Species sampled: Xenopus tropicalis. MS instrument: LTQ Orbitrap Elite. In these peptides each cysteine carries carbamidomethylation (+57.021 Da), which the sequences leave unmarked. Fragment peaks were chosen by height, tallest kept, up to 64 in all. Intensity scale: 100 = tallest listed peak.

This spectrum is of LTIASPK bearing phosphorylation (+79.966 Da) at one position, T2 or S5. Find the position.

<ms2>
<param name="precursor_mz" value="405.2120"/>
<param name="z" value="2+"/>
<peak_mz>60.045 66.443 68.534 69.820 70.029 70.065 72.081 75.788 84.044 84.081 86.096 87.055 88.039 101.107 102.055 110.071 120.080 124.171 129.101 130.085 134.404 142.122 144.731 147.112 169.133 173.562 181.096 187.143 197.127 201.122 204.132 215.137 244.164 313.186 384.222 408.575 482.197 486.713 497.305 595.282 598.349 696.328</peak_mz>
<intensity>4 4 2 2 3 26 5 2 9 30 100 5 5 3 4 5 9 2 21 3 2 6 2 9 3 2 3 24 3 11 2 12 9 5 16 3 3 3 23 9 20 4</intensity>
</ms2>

The modification sits at S5, so the peptide is LTIAS[Phospho]PK. Ion(s) b2 at 215.137, y4 at 482.197 and y5 at 595.282: match for S5, no match for T2.

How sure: confident
Ion assignments:
imm. P	70.065
imm. K-NH3	84.081
imm. L/I	86.096
imm. K	101.107
y1-H2O	129.101
y1-NH3	130.085
y1	147.112
a2	187.143
b2-H2O	197.127
b2	215.137
y2	244.164
y3-H3PO4	313.186
y4-H3PO4	384.222
y4	482.197
y5-H3PO4	497.305
y5	595.282
y6-H3PO4	598.349
y6	696.328